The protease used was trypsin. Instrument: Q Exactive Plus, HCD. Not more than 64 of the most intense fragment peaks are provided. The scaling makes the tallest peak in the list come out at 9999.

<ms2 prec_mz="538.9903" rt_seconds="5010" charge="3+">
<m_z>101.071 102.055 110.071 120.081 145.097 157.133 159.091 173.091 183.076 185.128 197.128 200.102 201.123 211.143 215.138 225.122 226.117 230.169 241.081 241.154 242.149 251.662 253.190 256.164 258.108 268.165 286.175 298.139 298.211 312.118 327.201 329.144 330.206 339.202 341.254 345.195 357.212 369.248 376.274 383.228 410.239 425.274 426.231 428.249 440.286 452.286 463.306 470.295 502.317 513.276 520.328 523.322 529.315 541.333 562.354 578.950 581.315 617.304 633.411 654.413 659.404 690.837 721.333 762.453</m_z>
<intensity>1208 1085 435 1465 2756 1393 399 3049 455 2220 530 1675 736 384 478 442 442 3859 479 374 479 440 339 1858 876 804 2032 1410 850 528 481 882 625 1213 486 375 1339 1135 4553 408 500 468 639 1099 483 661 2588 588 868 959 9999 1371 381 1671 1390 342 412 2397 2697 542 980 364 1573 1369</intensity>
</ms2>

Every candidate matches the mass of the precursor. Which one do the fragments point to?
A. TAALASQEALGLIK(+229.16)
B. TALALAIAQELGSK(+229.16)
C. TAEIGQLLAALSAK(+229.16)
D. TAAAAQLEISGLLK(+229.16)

The answer is B, TALALAIAQELGSK(+229.16). The b and y ion matches total 4 for A, 11 for B, 2 for C and 2 for D.

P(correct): 0.99
Peak assignments: immonium Q at 101.07, immonium E at 102.06, a2 at 145.10, AL-CO internal at 157.13, b2 at 173.09, AL internal at 185.13, AQ internal at 200.10, tag ion at 230.17, y3-H2O^2 at 251.66, ALA internal at 256.16, QE internal at 258.11, b3-H2O at 268.17, b3 at 286.18, LAL internal at 298.21, AQE internal at 329.14, b4-H2O at 339.20, b4 at 357.21, ALAL internal at 369.25, y1 at 376.27, b5-H2O at 452.29, y2 at 463.31, b5 at 470.30, y3-H2O at 502.32, y3 at 520.33, b6-H2O at 523.32, b6 at 541.33, y4 at 633.41, b7 at 654.41, y5 at 762.45